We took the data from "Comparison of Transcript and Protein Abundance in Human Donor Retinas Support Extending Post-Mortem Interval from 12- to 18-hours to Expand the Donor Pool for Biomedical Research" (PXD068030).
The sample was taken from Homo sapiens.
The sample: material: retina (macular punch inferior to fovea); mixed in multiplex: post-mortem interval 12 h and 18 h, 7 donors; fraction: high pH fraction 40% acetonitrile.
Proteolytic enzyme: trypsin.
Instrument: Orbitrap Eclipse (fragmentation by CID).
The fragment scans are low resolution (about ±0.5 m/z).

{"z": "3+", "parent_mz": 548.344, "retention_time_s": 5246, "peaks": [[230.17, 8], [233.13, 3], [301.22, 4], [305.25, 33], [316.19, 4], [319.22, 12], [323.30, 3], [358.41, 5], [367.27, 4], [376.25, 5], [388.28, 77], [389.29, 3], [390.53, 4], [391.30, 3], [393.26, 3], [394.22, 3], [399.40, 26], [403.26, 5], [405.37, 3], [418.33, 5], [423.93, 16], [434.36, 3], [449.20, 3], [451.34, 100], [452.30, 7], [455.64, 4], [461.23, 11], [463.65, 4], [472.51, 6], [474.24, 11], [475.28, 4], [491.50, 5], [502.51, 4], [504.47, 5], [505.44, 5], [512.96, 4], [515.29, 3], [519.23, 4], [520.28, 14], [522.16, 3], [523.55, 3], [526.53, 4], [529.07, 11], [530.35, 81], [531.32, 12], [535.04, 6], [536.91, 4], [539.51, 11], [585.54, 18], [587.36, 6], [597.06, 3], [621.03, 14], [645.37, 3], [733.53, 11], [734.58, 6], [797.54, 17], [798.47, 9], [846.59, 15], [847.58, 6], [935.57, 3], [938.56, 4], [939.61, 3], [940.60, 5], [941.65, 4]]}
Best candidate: (+304.21)-TLTLLPLLANNR (high, 90%)
Mods: a TMTpro tag on the N-terminus | Monoisotopic mass: 1642.0102 Da | Matched intensity: 26% | Bond coverage: 5 of 11 | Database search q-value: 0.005 | Precursor neutral mass: 1642.010 Da | Order taken from the database: T1-L4, P6-L7, N10-R12
Peak identities:
399.40,y7^2
585.54,b8^2
797.54,y7
423.93,b5^2
846.59,b5
621.03,b9^2
474.24,y4
733.53,b4
529.07,b7^2
798.47,y7 isotope
734.58,b4 isotope
587.36,y5
847.58,b5 isotope
403.26,y3
475.28,y4 isotope